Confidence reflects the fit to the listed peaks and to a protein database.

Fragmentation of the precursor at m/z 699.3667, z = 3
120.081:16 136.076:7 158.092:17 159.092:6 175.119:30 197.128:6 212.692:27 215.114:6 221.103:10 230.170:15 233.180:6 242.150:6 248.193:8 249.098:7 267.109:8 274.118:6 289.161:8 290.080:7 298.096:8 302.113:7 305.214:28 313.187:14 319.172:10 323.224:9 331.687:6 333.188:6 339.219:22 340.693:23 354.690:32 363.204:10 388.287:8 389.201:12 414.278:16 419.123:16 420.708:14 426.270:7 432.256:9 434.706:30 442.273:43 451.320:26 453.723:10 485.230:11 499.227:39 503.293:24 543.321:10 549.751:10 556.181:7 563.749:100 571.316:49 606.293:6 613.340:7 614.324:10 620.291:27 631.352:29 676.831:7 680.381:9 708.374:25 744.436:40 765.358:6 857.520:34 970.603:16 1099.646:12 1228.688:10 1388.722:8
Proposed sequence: (tmtpro)-HEHC(cam)EELLIQALSGR
Confidence in the match: firm
Alternatives: nothing close
PTMs: a TMTpro tag on the N-terminus and carbamidomethylation on C4 | Chemical formula: C83[13C]7H147N25[15N]2O28S | Calculated monoisotopic mass: 2095.0805 Da | Mass error: -1.1 ppm | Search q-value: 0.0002 | Precursor neutral mass: 2095.078 Da
Peak annotations: 175.119 -> y1 +R, 319.172 -> y3 +SG, 432.256 -> y4 +L, 503.293 -> y5 +A, 631.352 -> y6 +Q, 744.436 -> y7 +I, 857.520 -> y8 +L, 970.603 -> y9 +L, 1099.646 -> y10 +E, 1228.688 -> y11 +E, 1388.722 -> y12 +C(cam), 442.273 -> b1 +(tmtpro)-H, 571.316 -> b2 +E, 708.374 -> b3 +H, 354.690 -> b3++, 434.706 -> b4++ +C(cam), 499.227 -> b5++ +E, 563.749 -> b6++ +E, 620.291 -> b7++ +L, 676.831 -> b8++ +L, 158.092 -> y1-NH3, 215.114 -> y2-NH3, 613.340 -> y6-H2O, 614.324 -> y6-NH3, 414.278 -> a1, 543.321 -> a2, 680.381 -> a3, 242.150 -> internal-IQ, 249.098 -> internal-EH-H2O, 267.109 -> internal-EH, 290.080 -> internal-C(cam)E, 298.096 -> internal-HC(cam), 313.187 -> internal-IQA, 419.123 -> internal-C(cam)EE, 426.270 -> internal-LIQA, 556.181 -> internal-EHC(cam)E, 305.214 -> cleaved tag

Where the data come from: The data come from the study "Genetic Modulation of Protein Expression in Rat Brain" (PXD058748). Taxon: Rattus norvegicus. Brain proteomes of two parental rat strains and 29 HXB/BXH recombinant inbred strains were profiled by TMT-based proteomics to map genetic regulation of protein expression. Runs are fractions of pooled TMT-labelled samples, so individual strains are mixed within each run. Whole brain lysed in urea, Lys-C and trypsin digestion, 11-plex or 16-plex TMT labelling, offline basic reversed-phase fractionation, acidic LC-MS/MS on Orbitrap Fusion. enzyme=trypsin. Fragmentation by HCD; spectra measured on Orbitrap Fusion.